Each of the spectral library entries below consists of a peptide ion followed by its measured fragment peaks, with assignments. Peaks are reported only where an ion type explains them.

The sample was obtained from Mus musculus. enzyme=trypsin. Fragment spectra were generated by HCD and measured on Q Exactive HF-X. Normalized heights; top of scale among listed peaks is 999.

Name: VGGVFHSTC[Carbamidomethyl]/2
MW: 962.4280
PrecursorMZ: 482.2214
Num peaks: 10
110.0717 447 H immonium
120.0811 151 F immonium
129.1025 999 a2
157.0972 253 b2
179.0487 215 y1
214.1189 124 b3
504.1867 149 y4
651.2501 148 y5
807.3431 116 y7
864.3708 389 y8
How sure: 99%